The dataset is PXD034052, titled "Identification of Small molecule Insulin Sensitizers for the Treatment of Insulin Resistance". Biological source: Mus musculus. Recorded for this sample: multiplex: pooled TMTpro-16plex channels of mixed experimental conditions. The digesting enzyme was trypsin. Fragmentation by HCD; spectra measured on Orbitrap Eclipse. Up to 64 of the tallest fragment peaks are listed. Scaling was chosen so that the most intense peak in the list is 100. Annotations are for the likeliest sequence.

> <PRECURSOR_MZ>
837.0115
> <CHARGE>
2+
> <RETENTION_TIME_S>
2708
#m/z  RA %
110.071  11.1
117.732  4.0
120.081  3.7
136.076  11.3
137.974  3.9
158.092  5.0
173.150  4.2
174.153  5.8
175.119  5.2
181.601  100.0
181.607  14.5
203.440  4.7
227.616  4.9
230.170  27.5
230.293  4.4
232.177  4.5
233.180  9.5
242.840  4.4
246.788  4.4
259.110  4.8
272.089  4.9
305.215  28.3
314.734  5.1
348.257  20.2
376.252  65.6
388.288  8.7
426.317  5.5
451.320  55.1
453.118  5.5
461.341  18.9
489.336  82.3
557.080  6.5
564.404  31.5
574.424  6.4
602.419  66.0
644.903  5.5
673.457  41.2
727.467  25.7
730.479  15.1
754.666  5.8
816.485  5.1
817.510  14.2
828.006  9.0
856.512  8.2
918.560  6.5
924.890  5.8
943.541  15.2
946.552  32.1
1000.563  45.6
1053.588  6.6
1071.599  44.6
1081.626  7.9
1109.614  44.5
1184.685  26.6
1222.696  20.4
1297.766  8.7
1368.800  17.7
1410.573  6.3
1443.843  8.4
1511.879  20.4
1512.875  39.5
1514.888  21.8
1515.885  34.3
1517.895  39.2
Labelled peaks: [(451.320, "y1"), (564.404, "y2"), (727.467, "y3"), (856.512, "y4"), (943.541, "y5"), (1000.563, "y6"), (1071.599, "y7"), (1184.685, "y8"), (1297.766, "y9"), (376.252, "b1"), (489.336, "b2"), (602.419, "b3"), (673.457, "b4"), (730.479, "b5"), (817.510, "b6"), (946.552, "b7"), (1109.614, "b8"), (1222.696, "b9"), (1053.588, "y7-H2O"), (348.257, "a1"), (461.341, "a2"), (574.424, "a3"), (918.560, "a7"), (1081.626, "a8"), (828.006, "precursor-H2O++"), (136.076, "imm(Y)"), (305.215, "intact tag")]
Assignment: (tmtpro)-ALLAGSEYLK(tmtpro)
Assignment confidence: very strong
Close rivals: -
Modifications: a TMTpro tag on the N-terminus and a TMTpro tag on K10; Elemental formula: C65[13C]14H131N13[15N]4O21; Monoisotopic mass: 1672.0057 Da; Matched intensity: 62%; Cleavages seen: 9 of 9; Protein match: Eukaryotic translation initiation factor 3 subunit D (Eif3d, O70194); Organism: Mus musculus; Measured neutral mass: 1672.008 Da; Order not fixed by the main ion series: none